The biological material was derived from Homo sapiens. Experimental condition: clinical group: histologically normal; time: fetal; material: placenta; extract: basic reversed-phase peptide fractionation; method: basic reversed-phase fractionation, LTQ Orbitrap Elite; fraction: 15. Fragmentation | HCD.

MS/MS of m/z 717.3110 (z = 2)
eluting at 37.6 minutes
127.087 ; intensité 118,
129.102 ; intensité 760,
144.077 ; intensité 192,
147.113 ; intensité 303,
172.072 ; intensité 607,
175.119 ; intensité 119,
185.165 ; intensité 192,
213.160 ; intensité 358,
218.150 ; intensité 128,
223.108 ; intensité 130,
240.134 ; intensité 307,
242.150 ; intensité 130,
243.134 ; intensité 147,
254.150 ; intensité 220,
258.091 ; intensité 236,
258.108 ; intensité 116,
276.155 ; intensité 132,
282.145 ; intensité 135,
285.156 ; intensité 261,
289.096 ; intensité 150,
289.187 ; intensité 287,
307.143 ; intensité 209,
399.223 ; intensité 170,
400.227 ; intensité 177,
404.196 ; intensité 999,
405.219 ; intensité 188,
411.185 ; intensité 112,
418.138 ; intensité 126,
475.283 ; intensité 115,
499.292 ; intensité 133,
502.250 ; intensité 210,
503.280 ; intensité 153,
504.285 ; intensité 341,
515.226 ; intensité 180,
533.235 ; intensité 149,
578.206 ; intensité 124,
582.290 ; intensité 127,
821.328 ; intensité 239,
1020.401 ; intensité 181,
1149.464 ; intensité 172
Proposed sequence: [Carbamyl]-QLEAQC[Carbamidomethyl]QEPC[Carbamidomethyl]K - 99%
PTMs: carbamylation on the N-terminus, carbamidomethylation on C6 and carbamidomethylation on C10 | Precursor mass error: -0.0 ppm | Cleavages seen: 7 of 10 | Neutral mass: 1432.607 Da | Residues whose order the peaks leave open: E3-Q5, C6-Q7
Fragment matches:
127.087 ; intensité 118 none,
129.102 ; intensité 760 y(1)-H2O,
144.077 ; intensité 192 a(1),
147.113 ; intensité 303 y(1),
172.072 ; intensité 607 b(1),
175.119 ; intensité 119 none,
185.165 ; intensité 192 none,
213.160 ; intensité 358 none,
218.150 ; intensité 128 none,
223.108 ; intensité 130 none,
240.134 ; intensité 307 none,
242.150 ; intensité 130 none,
243.134 ; intensité 147 none,
254.150 ; intensité 220 none,
258.091 ; intensité 236 none,
258.108 ; intensité 116 none,
276.155 ; intensité 132 none,
282.145 ; intensité 135 none,
285.156 ; intensité 261 b(2),
289.096 ; intensité 150 none,
289.187 ; intensité 287 none,
307.143 ; intensité 209 y(2),
399.223 ; intensité 170 none,
400.227 ; intensité 177 none,
404.196 ; intensité 999 y(3),
405.219 ; intensité 188 none,
411.185 ; intensité 112 none,
418.138 ; intensité 126 int C[Carbamidomethyl]QE,
475.283 ; intensité 115 none,
499.292 ; intensité 133 none,
502.250 ; intensité 210 none,
503.280 ; intensité 153 none,
504.285 ; intensité 341 none,
515.226 ; intensité 180 y(4)-H2O,
533.235 ; intensité 149 y(4),
578.206 ; intensité 124 none,
582.290 ; intensité 127 none,
821.328 ; intensité 239 y(6),
1020.401 ; intensité 181 none,
1149.464 ; intensité 172 y(9)